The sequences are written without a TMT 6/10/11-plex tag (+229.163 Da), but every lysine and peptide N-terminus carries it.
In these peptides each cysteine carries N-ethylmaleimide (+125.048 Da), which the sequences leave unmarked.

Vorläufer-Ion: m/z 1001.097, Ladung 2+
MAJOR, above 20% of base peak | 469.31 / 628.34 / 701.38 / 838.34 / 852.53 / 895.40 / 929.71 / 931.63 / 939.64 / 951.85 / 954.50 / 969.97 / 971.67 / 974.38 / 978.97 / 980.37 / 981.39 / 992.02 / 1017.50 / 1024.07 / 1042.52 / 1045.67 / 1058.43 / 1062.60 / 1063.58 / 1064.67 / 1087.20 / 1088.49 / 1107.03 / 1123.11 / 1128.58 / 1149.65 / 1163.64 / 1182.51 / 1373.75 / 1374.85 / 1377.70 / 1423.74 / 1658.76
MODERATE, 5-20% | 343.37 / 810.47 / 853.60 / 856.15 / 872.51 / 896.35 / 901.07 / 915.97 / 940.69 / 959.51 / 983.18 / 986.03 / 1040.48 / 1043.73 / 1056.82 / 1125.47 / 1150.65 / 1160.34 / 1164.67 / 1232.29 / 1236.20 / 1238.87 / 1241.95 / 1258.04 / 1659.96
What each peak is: y8 (852.53), y10 +PL (1062.60), y11 +T (1163.64), y13 +PL (1373.75), y15 +GC (1658.76), b1 +I (343.37), b3 +GC (628.34), b5 +PL (838.34), b6 +T (939.64), b8 +PL (1149.65), y10-NH3 (1045.67), a5 (810.47), parent-H2O(2+) (992.02), y8 isotope (853.60), b6 isotope (940.69), y10 isotope (1063.58), b8 isotope (1150.65), y11 isotope (1164.67), y13 isotope (1374.85)
Best candidate: IGCPLTPLPPVSIAIR, probability 0.90
Modified residues: only the fixed ones
Intensity explained: 38%
Cleavages seen: 5 of 15
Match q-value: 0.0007
Protein match: Rab3 GTPase-activating protein catalytic subunit (Rab3gap1, Q80UJ7)
Residues: 216-231
Taxon: Mus musculus

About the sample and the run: Species of origin: Mus musculus. The peptides come from proteins digested with trypsin. Instrument used: LTQ Orbitrap Velos. Fragmentation used: CID. The fragment scans are low resolution (about ±0.5 m/z).